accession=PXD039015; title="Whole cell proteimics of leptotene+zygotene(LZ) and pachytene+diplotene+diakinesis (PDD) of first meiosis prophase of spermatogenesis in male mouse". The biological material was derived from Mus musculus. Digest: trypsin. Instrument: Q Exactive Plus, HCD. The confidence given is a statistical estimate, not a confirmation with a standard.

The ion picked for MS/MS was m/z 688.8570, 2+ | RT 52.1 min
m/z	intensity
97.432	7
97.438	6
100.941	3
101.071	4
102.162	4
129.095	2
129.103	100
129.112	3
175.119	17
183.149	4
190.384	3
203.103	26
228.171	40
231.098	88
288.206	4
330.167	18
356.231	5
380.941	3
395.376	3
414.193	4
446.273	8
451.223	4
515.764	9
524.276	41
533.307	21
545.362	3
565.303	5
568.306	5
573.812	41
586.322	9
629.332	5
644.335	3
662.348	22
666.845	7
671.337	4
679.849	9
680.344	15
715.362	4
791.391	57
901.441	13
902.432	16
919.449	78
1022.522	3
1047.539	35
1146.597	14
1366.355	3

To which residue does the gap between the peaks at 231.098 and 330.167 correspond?
Difference 99.069, in line with valine (V) (residue mass 99.068).

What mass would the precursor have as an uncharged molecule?
1375.699 Da, i.e. (m/z − 1.00728) × 2.

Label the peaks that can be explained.
y1 at 175.119, y2 at 288.206, y4 at 446.273, y5 at 533.307, y6 at 662.348, y7 at 791.391, y8 at 919.449, y9 at 1047.539, y9^2 at 524.276, y10^2 at 573.812, b2 at 231.098, b3 at 330.167, b5 at 586.322, b6 at 715.362, y6-H2O at 644.335, y8-H2O at 901.441, y8-NH3 at 902.432, y8-H2O^2 at 451.223, y9-NH3^2 at 515.764, y11-H2O^2 at 629.332, b5-H2O at 568.306, b7-NH3^2 at 414.193, a2 at 203.103, prec-H2O^2 at 679.849, prec-NH3^2 at 680.344, int VK at 228.171, int VKQ at 356.231, immonium Q at 101.071, immonium R at 129.112

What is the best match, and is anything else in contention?
TEVKQEESGTLR, probability 99%

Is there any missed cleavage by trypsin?
Missed cleavage count: 1; located after K4.

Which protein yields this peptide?
DNA ligase 1 (Lig1, P37913), residues 240 to 251.

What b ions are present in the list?
b2, b3, b5 and b6.